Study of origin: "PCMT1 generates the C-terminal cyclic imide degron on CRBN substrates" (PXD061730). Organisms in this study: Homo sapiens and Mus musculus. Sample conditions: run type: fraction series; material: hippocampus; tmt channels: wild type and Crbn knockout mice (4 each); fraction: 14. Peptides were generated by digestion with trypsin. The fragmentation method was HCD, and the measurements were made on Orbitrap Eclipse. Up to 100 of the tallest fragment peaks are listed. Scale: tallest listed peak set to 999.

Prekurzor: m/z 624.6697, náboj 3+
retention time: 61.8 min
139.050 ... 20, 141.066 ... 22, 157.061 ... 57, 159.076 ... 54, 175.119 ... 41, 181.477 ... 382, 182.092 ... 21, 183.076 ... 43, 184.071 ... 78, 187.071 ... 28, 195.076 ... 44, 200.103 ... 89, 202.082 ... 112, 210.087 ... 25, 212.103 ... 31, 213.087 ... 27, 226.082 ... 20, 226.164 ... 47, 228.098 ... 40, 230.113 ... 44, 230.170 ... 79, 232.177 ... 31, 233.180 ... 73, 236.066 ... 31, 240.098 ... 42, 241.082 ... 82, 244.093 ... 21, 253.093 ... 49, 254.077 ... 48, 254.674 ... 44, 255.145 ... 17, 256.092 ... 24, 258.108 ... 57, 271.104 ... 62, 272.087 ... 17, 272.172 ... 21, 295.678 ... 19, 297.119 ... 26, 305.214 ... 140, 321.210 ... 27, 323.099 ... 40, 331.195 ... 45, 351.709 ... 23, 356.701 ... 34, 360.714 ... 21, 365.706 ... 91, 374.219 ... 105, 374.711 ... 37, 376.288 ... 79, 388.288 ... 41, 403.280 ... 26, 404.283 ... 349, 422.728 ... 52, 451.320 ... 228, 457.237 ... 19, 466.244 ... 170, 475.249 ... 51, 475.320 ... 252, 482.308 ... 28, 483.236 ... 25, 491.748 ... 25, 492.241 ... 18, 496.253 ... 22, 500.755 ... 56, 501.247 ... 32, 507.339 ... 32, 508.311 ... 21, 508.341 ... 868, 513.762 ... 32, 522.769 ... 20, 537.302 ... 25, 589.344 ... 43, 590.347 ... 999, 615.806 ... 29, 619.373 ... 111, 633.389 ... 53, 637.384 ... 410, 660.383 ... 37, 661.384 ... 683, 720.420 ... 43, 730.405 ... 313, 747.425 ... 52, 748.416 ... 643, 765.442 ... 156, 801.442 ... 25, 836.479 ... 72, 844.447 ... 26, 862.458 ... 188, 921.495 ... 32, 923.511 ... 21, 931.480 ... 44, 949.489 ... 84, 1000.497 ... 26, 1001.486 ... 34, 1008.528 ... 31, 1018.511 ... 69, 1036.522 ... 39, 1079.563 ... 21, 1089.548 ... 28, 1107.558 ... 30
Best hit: [+304.2071]-VADASNSSAQEGK[+304.2071]
Estimated confidence: firm
Modified residues: a TMTpro tag on the N-terminus and a TMTpro tag on K13; Chemical formula: C65[13C]14H132N18[15N]4O29; Error: -0.5 ppm; Protein match: BRCA2-interacting transcriptional repressor EMSY (Emsy, Q8BMB0); Residues: 662-674; Organism: Mus musculus; Order taken from the database: none
Explained peaks: 451.320 [y1], 226.164 [y1 2+], 508.341 [y2], 254.674 [y2 2+], 637.384 [y3], 765.442 [y4], 836.479 [y5], 923.511 [y6], 404.283 [b1], 475.320 [b2], 590.347 [b3], 661.384 [b4], 748.416 [b5], 862.458 [b6], 949.489 [b7], 1036.522 [b8], 1107.558 [b9], 619.373 [y3-H2O], 747.425 [y4-H2O], 374.219 [y4-H2O 2+], 374.711 [y4-NH3 2+], 730.405 [b5-H2O], 844.447 [b6-H2O], 931.480 [b7-H2O], 1018.511 [b8-H2O], 1089.548 [b9-H2O], 376.288 [a1], 633.389 [a4], 720.420 [a5], 921.495 [a7], 1008.528 [a8], 1079.563 [a9], 141.066 [internal-AS-H2O], 159.076 [internal-AS], 184.071 [internal-SN-H2O], 187.071 [internal-AD], 200.103 [internal-AQ], 202.082 [internal-SN], 230.113 [internal-QE-CO], 240.098 [internal-QE-H2O], 258.108 [internal-QE], 305.214 [whole tag]